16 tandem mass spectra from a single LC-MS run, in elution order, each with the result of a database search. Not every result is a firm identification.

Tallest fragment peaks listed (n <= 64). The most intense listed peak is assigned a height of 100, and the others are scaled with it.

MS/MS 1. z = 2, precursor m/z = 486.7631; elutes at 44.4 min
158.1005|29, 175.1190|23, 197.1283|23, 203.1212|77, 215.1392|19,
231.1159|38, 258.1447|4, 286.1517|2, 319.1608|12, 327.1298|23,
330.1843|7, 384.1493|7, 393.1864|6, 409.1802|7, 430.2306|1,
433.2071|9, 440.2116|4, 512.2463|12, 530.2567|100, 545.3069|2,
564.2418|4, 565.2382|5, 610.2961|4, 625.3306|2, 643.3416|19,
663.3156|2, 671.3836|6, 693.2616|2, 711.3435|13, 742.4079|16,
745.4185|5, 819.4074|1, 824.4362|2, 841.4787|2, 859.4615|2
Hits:
- MVVLPNDGK | 0.99
Matched peaks: 203.1212 a2, 231.1159 b2, 319.1608 y3, 327.1298 internal-PND, 330.1843 b3, 384.1493 internal-PNDG, 433.2071 y4, 440.2116 internal-LPND, 512.2463 y5-H2O, 530.2567 y5, 625.3306 y6-H2O, 643.3416 y6, 742.4079 y7, 841.4787 y8

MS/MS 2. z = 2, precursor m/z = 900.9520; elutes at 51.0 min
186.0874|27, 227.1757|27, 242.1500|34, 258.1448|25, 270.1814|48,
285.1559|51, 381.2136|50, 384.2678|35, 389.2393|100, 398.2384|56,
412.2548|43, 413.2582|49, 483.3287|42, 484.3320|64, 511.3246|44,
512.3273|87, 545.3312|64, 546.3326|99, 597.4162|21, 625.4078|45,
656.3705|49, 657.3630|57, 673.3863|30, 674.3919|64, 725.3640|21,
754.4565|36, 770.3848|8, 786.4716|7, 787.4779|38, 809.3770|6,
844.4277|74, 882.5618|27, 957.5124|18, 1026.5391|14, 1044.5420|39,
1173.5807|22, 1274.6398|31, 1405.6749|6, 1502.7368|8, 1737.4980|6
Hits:
- AAVGPMTESLGQGQGQAAK | 0.90
Matched peaks: 242.1500 b3, 770.3848 y8-NH3, 844.4277 y9, 957.5124 y10, 1026.5391 y11-H2O, 1044.5420 y11, 1173.5807 y12, 1274.6398 y13, 1405.6749 y14, 1502.7368 y15

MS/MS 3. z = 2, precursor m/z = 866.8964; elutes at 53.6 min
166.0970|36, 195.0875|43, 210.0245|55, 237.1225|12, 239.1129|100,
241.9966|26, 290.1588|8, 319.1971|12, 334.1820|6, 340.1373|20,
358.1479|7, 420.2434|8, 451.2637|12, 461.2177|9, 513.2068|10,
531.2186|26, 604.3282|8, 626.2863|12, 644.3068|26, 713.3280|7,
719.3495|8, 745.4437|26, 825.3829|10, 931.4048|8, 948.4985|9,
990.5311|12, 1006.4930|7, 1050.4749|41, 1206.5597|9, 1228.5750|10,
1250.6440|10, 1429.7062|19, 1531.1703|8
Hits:
- HTYEISFADM[+15.9949]TTTAK isolated at M+1 | 0.90
Matched peaks: 239.1129 b2, 319.1971 y3, 420.2434 y4, 513.2068 b4-H2O, 531.2186 b4, 604.3282 y6-CH4SO, 626.2863 b5-H2O, 644.3068 b5, 713.3280 b6-H2O

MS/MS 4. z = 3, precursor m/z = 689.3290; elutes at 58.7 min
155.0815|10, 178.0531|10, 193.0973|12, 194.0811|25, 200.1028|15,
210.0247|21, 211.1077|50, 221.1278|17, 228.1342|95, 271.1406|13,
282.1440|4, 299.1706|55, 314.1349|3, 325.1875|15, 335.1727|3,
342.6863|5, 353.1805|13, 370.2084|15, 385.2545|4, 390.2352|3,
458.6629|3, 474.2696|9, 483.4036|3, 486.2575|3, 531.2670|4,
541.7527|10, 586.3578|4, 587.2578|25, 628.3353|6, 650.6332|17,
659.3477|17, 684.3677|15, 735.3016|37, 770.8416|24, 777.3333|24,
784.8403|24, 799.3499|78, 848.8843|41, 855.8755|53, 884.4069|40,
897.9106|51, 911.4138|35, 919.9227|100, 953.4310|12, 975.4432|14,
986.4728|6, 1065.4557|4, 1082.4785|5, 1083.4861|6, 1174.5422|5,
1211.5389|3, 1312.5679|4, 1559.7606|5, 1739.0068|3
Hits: unknown

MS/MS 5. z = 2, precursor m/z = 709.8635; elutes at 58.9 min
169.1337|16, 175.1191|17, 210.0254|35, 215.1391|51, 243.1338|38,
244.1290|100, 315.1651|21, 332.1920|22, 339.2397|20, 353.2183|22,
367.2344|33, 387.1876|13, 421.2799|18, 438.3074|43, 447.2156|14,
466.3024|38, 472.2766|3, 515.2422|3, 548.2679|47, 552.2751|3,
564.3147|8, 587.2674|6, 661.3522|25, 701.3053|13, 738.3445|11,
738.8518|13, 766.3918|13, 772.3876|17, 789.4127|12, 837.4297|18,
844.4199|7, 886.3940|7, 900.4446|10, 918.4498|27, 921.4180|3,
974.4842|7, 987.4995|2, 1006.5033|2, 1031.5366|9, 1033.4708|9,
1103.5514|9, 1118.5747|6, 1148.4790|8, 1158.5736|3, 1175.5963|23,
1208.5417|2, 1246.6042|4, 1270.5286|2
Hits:
- LEGSIEQITDQGK isolated at M+1 | 0.99
Matched peaks: 215.1391 a2, 243.1338 b2, 315.1651 y3-NH3, 332.1920 y3, 387.1876 b4, 447.2156 y4, 548.2679 y5, 661.3522 y6, 772.3876 y7-NH3, 789.4127 y7, 900.4446 y8-H2O, 918.4498 y8, 1031.5366 y9, 1118.5747 y10, 1158.5736 y11-NH3, 1175.5963 y11

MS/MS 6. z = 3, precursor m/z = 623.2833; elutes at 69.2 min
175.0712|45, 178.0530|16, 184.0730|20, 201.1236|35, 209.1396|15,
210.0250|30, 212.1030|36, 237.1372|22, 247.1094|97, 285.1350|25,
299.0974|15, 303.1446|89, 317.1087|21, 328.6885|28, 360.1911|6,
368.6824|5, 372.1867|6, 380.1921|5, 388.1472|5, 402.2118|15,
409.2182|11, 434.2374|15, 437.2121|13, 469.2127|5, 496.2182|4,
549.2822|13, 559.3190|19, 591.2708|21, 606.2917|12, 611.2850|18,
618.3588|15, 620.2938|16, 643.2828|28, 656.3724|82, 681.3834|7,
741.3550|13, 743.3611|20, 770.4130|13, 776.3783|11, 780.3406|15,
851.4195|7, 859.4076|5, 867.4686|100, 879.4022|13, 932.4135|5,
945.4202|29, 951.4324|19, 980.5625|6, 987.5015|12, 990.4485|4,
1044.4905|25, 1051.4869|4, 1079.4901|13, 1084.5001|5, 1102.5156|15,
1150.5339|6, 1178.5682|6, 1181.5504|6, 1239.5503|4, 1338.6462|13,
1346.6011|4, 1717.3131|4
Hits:
- DSNAGELHVSDGHFVHF | 0.99
Matched peaks: 175.0712 a2, 285.1350 y2-H2O, 299.0974 b3-H2O, 303.1446 y2, 317.1087 b3, 372.1867 y6(2+), 380.1921 internal-ELH, 388.1472 b4, 402.2118 y3, 437.2121 internal-GELH, 549.2822 y4, 591.2708 y10(2+), 743.3611 y6, 776.3783 y14(2+), 945.4202 y8, 1044.4905 y9, 1181.5504 y10

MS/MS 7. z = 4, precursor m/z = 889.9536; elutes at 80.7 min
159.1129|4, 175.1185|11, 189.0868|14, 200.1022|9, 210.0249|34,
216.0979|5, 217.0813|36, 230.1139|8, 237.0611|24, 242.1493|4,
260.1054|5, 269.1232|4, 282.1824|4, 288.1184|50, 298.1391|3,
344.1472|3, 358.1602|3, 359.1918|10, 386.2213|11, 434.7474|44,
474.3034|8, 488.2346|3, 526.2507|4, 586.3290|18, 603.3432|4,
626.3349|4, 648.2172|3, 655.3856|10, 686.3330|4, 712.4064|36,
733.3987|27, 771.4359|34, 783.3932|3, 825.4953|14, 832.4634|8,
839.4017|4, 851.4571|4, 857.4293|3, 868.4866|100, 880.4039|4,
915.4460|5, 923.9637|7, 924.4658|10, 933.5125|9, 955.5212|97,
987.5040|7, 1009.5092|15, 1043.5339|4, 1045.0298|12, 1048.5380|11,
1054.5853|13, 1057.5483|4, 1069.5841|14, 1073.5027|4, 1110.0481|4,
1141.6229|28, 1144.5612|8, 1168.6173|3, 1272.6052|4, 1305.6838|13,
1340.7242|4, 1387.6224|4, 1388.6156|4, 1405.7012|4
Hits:
- SEAVTQSQLEEVKTQNSDLQAQSVSPPAELSVR isolated at M+1 | 0.80
- SEAVTQSQLEEVKTQN[+0.9840]SDLQAQSVSPPAELSVR | 0.05
- another sequence or form | 0.15
Either deamidation, or the instrument picked a heavier isotope.
Matched peaks for the leading candidate: 175.1185 y1, 189.0868 a2, 200.1022 internal-QA, 216.0979 internal-QS, 217.0813 b2, 230.1139 internal-TQ, 242.1493 internal-QL, 288.1184 b3, 298.1391 internal-PAE, 358.1602 internal-EEV, 386.2213 y7(2+), 434.7474 y8(2+), 474.3034 y4, 488.2346 b5, 603.3432 y5, 626.3349 y12-H2O(2+), 771.4359 y7, 851.4571 y8-NH3, 868.4866 y8, 955.5212 y9, 1054.5853 y10, 1073.5027 b10, 1141.6229 y11, 1168.6173 y22-H2O(2+), 1340.7242 y13

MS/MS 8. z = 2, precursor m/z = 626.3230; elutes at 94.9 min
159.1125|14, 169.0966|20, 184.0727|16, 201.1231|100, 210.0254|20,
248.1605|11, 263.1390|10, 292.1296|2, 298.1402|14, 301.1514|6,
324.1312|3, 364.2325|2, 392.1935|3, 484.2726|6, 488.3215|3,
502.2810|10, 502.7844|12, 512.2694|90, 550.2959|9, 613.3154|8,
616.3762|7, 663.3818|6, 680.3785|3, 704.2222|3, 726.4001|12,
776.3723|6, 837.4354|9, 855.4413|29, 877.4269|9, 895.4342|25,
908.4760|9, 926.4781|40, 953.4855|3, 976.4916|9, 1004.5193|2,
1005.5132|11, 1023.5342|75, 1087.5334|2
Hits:
- DIPAEIETLTK with a sodium ion in place of a proton (+21.982 Da); the site is not settled | 0.90
Matched peaks: 169.0966 internal-PA, 201.1231 a2, 248.1605 y2, 298.1402 internal-PAE, 512.2694 y9(2+), 613.3154 y5, 726.4001 y6, 837.4354 y7-H2O, 855.4413 y7, 908.4760 y8-H2O, 926.4781 y8, 1005.5132 y9-H2O, 1023.5342 y9, 1087.5334 b10-H2O

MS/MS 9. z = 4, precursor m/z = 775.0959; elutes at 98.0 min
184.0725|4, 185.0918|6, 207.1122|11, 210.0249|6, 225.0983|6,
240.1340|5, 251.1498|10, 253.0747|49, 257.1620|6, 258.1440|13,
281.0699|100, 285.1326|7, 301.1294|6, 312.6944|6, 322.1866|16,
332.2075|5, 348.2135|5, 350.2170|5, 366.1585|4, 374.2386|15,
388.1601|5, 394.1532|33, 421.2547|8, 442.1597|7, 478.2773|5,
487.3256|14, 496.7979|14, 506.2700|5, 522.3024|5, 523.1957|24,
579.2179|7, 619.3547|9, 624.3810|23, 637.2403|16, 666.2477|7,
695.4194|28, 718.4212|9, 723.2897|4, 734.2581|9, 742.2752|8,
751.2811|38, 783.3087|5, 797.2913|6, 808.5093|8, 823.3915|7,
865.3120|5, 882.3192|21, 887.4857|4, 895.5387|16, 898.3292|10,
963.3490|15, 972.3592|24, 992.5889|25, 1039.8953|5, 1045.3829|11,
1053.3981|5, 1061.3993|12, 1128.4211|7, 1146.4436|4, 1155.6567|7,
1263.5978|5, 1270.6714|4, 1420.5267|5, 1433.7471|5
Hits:
- C[+39.9949]HLENNMYTMSHYYDYPSIAHLVQK | 0.75
- another sequence or form | 0.25
Matched peaks: 185.0918 internal-PS, 225.0983 internal-SH, 251.1498 internal-HL, 253.0747 a2, 257.1620 y2-H2O, 258.1440 y2-NH3, 281.0699 b2, 301.1294 internal-HY, 312.6944 y5(2+), 322.1866 internal-IAH, 348.2135 y6(2+), 350.2170 internal-HLV, 366.1585 a3, 374.2386 y3, 388.1601 internal-SHY, 394.1532 b3, 421.2547 internal-AHLV, 442.1597 internal-YYD, 478.2773 internal-HLVQ, 487.3256 y4, 496.7979 y9(2+), 506.2700 internal-PSIAH, 523.1957 b4, 579.2179 internal-HYYD, 619.3547 internal-PSIAHL, 624.3810 y5, 637.2403 b5, 695.4194 y6, 723.2897 a6, 734.2581 b6-NH3, 742.2752 b12-H2O(2+), 751.2811 b6, 808.5093 y7, 882.3192 b7, 895.5387 y8, 963.3490 b15-NH3(2+), 992.5889 y9, 1045.3829 b8, 1053.3981 b16(2+), 1128.4211 b9-H2O, 1146.4436 b9, 1155.6567 y10, 1270.6714 y11, 1433.7471 y12

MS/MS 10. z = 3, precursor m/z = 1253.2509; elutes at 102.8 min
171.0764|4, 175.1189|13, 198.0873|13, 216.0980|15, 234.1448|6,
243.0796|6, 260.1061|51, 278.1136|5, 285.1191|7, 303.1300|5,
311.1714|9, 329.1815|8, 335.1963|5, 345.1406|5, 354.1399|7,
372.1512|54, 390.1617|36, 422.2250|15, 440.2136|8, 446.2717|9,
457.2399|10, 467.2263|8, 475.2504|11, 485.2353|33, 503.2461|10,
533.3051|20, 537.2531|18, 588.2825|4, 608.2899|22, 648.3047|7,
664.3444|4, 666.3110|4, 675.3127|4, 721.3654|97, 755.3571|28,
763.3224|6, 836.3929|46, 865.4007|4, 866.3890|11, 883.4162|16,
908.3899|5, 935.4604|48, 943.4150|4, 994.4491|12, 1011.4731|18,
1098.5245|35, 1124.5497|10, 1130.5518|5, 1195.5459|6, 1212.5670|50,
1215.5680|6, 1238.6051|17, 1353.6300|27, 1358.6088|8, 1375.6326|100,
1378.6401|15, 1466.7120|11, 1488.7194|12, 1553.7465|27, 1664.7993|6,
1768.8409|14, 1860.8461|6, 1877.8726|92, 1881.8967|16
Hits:
- LQSVEGEEKTFSLNSQLELDQGQWTQGSEVTC[+57.0215]K isolated at M+2 | 0.20
- SQGC[+57.0215]C[+57.0215]LC[+57.0215]LPRFMRLTFAPESLENLYQTYFR | 0.10
- LQSVEGEEKTFSLN[+0.9840]SQLELDQGQWTQGSEVTC[+57.0215]K isolated at M+1 | 0.05
- LQSVEGEEKTFSLNSQLELDQGQ[+0.9840]WTQGSEVTC[+57.0215]K isolated at M+1 | 0.05
- another sequence or form | 0.60
Matched peaks for the leading candidate: 311.1714 b3-H2O, 329.1815 b3, 763.3224 y7-NH3, 1124.5497 b20(2+), 1195.5459 y10, 1378.6401 y24(2+), 1488.7194 b26(2+), 1664.7993 y29(2+)

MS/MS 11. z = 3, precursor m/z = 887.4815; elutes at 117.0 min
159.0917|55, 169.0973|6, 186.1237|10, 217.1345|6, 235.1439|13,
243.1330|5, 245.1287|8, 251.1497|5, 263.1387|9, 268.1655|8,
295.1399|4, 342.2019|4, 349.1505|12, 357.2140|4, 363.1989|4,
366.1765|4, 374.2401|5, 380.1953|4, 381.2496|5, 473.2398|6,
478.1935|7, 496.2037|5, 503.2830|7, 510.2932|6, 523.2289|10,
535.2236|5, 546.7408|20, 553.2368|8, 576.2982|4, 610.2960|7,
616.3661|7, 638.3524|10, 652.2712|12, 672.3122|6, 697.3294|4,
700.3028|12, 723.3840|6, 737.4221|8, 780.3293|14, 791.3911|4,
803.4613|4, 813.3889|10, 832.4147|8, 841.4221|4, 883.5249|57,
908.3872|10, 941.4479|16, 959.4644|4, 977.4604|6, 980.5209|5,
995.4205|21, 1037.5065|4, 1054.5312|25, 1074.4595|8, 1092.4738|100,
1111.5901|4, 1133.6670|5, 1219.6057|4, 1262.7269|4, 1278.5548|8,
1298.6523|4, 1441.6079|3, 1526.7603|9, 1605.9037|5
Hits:
- NVDSHFIQLPFVEHLPAVIEQVK isolated at M+1 | 0.99
Matched peaks: 186.1237 a2, 268.1655 internal-PAV, 342.2019 internal-VIE, 357.2140 y3-NH3, 366.1765 internal-VEH, 374.2401 y3, 380.1953 internal-EHL, 381.2496 internal-LPAV, 473.2398 internal-PFVE, 503.2830 y4, 510.2932 internal-PAVIE, 535.2236 b5-H2O, 553.2368 b5, 576.2982 b10(2+), 610.2960 internal-PFVEH, 616.3661 y5, 638.3524 internal-PAVIEQ, 672.3122 a6, 700.3028 b6, 723.3840 internal-PFVEHL, 803.4613 y14(2+), 813.3889 b7, 832.4147 b14(2+), 883.5249 y8, 941.4479 b8, 1037.5065 b9-NH3, 1054.5312 b9, 1133.6670 y10, 1298.6523 b11, 1526.7603 b13, 1605.9037 y14

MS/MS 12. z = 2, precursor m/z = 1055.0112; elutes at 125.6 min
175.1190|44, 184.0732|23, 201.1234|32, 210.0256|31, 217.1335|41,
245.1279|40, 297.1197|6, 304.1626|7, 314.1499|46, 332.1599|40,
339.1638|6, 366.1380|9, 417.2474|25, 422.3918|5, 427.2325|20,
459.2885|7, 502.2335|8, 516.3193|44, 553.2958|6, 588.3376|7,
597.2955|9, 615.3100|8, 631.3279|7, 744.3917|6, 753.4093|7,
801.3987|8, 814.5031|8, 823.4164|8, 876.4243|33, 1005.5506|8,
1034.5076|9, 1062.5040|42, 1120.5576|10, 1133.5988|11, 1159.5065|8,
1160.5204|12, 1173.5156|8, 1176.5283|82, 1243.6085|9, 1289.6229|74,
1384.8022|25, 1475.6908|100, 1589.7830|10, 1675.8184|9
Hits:
- TSPFSIWINGENMDVLER isolated at M+1 | 0.99
Matched peaks: 175.1190 y1, 201.1234 internal-SI, 217.1335 internal-PF-CO, 245.1279 internal-PF, 304.1626 y2, 314.1499 internal-SPF-H2O, 332.1599 internal-SPF, 417.2474 y3, 502.2335 b5-H2O, 516.3193 y4, 615.3100 b6-H2O, 631.3279 internal-PFSIW, 801.3987 b7-H2O, 876.4243 y7, 1062.5040 y9, 1159.5065 y10-NH3, 1176.5283 y10, 1289.6229 y11, 1475.6908 y12, 1675.8184 y14

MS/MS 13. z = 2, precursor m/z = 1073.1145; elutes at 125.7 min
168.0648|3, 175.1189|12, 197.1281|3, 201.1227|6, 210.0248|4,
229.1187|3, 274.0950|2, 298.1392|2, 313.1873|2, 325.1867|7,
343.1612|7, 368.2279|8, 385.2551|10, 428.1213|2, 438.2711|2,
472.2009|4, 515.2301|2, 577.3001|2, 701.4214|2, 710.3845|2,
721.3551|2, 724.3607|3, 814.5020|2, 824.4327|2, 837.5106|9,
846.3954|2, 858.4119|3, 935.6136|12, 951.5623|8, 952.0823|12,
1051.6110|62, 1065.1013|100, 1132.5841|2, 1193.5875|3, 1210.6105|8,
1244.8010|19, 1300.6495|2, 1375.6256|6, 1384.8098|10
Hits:
- [+43.0058]-AEVELC[+57.0215]RPLVPNIIIPIR | 0.35
- another sequence or form | 0.65
Matched peaks: 175.1189 y1, 325.1867 internal-PNI, 343.1612 b3, 368.2279 y3-NH3, 385.2551 y3, 438.2711 internal-PNII, 472.2009 b4, 824.4327 b14(2+), 837.5106 y14(2+), 935.6136 y8, 951.5623 y16(2+), 1193.5875 b10-NH3, 1210.6105 b10, 1244.8010 y11

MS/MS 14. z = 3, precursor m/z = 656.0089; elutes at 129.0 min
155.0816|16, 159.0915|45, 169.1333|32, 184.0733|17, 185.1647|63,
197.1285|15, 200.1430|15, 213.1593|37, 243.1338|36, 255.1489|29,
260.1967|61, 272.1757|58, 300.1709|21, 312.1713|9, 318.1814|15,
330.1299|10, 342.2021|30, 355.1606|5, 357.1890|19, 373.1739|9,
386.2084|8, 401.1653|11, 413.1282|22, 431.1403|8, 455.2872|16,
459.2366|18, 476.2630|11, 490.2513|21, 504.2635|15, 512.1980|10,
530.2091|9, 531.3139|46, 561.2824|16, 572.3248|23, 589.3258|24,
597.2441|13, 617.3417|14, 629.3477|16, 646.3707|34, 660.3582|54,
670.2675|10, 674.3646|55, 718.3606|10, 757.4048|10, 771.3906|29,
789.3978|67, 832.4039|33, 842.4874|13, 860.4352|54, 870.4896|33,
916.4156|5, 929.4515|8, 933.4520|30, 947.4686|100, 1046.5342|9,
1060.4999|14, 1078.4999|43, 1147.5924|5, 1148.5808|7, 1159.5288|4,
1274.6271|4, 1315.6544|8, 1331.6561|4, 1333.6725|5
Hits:
- WLGFLGPVM[+15.9949]SAEEGDVIK isolated at M+2 | 0.55
- WLGFLGP[+15.9949]VMSAEEGDVIK isolated at M+2 | 0.35
The doubt is over which residue is modified.
Matched peaks for the leading candidate: 155.0816 internal-GP, 159.0915 immonium W, 169.1333 internal-PV-CO, 185.1647 internal-VI-CO, 197.1285 internal-PV, 213.1593 internal-VI, 260.1967 y2, 272.1757 a2, 300.1709 b2, 318.1814 internal-LGF, 330.1299 internal-AEE, 357.1890 b3, 401.1653 internal-EGDV, 431.1403 internal-EEGD, 476.2630 a4, 504.2635 b4, 531.3139 y5, 617.3417 b5, 646.3707 a6, 660.3582 y6, 674.3646 b6, 771.3906 y7-H2O, 789.3978 y7, 842.4874 a8, 860.4352 y8, 870.4896 b8, 929.4515 y9-H2O, 947.4686 y9

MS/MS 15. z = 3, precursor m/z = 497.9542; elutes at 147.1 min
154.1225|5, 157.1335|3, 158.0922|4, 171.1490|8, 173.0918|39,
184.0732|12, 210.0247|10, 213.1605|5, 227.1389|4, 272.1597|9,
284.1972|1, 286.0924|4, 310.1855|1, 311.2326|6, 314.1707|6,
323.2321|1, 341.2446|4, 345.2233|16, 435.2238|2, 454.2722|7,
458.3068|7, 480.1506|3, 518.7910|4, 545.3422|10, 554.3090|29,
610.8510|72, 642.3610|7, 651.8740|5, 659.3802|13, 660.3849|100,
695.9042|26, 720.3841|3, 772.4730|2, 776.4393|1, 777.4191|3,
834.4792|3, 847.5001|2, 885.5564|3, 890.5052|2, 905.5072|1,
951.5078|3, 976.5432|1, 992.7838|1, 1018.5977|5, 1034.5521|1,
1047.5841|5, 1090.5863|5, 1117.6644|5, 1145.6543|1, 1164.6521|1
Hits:
- TAVLAELLNSLGLR with a sodium ion in place of a proton (+21.982 Da) (unlocalised) | 0.90
Matched peaks: 158.0922 y1-NH3, 173.0918 b2, 213.1605 internal-VL, 272.1597 b3, 284.1972 internal-AVL, 345.2233 y3, 435.2238 internal-VLAE[+21.9819], 458.3068 y4, 518.7910 y9(2+), 545.3422 y5, 554.3090 y10(2+), 610.8510 y11(2+), 642.3610 y6-NH3, 651.8740 y12-NH3(2+), 659.3802 y6, 660.3849 y12(2+), 695.9042 y13(2+), 720.3841 b7, 772.4730 y7, 885.5564 y8, 1034.5521 b10, 1090.5863 y10-NH3

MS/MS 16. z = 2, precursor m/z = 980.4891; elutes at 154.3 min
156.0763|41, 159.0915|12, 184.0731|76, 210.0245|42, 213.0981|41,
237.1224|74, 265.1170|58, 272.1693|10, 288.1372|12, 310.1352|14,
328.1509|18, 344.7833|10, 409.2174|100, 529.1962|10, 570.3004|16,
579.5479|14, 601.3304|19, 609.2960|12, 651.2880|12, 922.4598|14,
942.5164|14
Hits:
- TYFPETWIWDLVPVGH | 0.80
- another sequence or form | 0.20
Matched peaks: 156.0763 y1, 159.0915 immonium W, 213.0981 y2, 237.1224 a2, 265.1170 b2, 328.1509 internal-PET, 409.2174 y4

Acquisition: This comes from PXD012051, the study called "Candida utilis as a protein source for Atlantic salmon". Sample: Salmo salar. Atlantic salmon were fed a fishmeal control diet or diets with soybean meal and/or Candida utilis yeast to study distal intestine responses and plasma proteome changes. Plasma from four fish per diet (fishmeal, soybean meal, soybean meal plus 200 g/kg C. utilis, fishmeal plus 200 g/kg C. utilis) was sampled after 30 days of feeding and analysed by label-free proteomics. Sample details: material: blood plasma. The digest was prepared with trypsin. Instrument of acquisition: Q Exactive.